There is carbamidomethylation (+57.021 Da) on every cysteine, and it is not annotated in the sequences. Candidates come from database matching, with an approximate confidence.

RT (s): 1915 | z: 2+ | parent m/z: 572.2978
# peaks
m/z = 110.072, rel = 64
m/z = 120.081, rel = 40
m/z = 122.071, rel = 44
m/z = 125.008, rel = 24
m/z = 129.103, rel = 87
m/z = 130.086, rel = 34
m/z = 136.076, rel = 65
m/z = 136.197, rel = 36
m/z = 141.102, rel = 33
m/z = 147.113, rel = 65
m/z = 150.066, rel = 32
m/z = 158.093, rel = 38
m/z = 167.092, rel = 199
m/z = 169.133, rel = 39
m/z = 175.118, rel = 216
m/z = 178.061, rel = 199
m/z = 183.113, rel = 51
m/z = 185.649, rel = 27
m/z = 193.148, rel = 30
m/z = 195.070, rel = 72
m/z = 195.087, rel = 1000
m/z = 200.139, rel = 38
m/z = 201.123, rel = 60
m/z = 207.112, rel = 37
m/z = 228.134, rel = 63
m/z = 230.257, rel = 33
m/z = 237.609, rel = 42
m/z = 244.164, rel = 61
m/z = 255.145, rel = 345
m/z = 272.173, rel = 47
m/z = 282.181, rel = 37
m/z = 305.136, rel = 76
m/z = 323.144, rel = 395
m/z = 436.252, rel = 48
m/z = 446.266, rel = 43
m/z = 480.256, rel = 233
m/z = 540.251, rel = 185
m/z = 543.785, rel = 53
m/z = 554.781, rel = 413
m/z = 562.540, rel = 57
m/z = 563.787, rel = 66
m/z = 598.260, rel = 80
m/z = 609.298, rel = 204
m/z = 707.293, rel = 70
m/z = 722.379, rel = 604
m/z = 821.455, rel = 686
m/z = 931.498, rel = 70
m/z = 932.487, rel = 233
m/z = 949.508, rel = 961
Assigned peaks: 175.12: y1 +R | 480.26: y4 +AYA | 609.30: y5 +E | 722.38: y6 +L | 821.46: y7 +V | 949.51: y8 +Q | 543.79: y9^2 +H | 195.09: b2 +GH | 323.14: b3 +Q | 158.09: y1-17 | 931.50: y8-18 | 932.49: y8-17 | 305.14: b3-18 | 167.09: a2 | 563.79: precursor-17^2 | 200.14: int(QV-28) | 228.13: int(QV) | 110.07: imm. H | 136.08: imm. Y
Top hit: GHQVLEAYAR (high)
Calculated mass: 1142.5833 Da; Explained intensity: 69%; Precursor neutral mass: 1142.581 Da; Residues the ladder does not order: A7-A9

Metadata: The sample comes from Homo sapiens. Ions fragmented via HCD.